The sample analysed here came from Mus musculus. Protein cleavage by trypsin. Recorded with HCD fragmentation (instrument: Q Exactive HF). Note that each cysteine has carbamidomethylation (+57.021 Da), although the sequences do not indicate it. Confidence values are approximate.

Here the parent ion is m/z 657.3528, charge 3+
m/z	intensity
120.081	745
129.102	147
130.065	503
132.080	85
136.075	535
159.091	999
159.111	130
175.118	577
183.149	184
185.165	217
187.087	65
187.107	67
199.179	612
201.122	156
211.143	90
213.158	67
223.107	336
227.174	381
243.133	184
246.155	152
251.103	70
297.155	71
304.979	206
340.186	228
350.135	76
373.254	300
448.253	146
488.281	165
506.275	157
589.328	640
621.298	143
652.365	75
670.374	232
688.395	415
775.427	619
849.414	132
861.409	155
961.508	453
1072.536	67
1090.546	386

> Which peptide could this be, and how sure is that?
LILESNPLEWSVTDVVR (prob. 99%)

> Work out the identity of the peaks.
immonium W (159.091), internal-SV-CO (159.111), y1 (175.118), internal-PL-CO (183.149), internal-SV (187.107), a2 (199.179), internal-VT (201.122), internal-PL (211.143), b2 (227.174), internal-LE (243.133), internal-PLE (340.186), y3 (373.254), y4 (488.281), y5 (589.328), b6-H2O (652.365), b6 (670.374), y6 (688.395), y7 (775.427), y8 (961.508), y9-H2O (1072.536), y9 (1090.546)

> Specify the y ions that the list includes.
y1, y3, y4, y5, y6, y7, y8 and y9.